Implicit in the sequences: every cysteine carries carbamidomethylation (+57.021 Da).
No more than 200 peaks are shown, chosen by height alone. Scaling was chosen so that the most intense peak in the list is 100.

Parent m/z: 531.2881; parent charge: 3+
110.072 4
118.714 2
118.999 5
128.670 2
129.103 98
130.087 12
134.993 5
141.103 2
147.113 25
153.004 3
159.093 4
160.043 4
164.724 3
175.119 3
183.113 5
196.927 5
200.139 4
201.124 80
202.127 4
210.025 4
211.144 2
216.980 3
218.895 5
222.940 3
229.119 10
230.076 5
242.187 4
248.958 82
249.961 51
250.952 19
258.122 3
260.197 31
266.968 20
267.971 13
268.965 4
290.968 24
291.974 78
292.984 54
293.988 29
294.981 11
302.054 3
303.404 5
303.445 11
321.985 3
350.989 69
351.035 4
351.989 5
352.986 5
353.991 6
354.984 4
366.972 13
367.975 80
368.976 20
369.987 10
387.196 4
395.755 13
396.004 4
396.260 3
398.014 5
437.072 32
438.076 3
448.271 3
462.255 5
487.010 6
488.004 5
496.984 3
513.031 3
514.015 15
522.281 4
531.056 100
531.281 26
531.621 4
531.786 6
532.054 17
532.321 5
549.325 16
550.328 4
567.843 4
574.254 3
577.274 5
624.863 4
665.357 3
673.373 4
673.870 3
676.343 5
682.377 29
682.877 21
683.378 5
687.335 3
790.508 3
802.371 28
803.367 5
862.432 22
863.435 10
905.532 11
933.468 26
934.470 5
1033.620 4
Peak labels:
y1-H2O 129.103
y1-NH3 130.087
y1 147.113
a2 201.124
a2 M+1 202.127
b2 229.119
y2-H2O 242.187
y2 260.197
y7 2+ 395.755
y7 2+ M+1 396.260
y4 448.271
b9 2+ 522.281
y5 549.325
y5 M+1 550.328
y10 2+ 567.843
y11 2+ 624.863
y12-H2O 2+ 673.373
y12-H2O 2+ M+1 673.870
y12 2+ 682.377
y12 2+ M+1 682.877
y12 2+ M+2 683.378
b6 687.335
y7 790.508
b7 802.371
y8 905.532
y9 1033.620
Match: DLDNTKDLKTTSLK, 99%
PTMs: none
Calculated mass: 1590.8465 Da
Mass error: -2.5 ppm
Intensity explained: 29%
Cleavages seen: 10 of 13
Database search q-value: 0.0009
Source protein: Ankyrin repeat domain-containing protein 11 (Dvir\GJ11499, B4LGG5)
Species: Drosophila virilis
Residues whose order the peaks leave open: D1-L2, L8-K9, T11-S12

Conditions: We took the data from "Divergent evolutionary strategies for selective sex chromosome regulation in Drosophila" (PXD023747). The sample comes from Drosophila virilis. Sample conditions: treatment: FLAG-only control pull-down; extract: anti-FLAG affinity purification, on-bead tryptic digest. The enzyme used for digestion was trypsin. Spectra were recorded on Q Exactive HF using HCD fragmentation.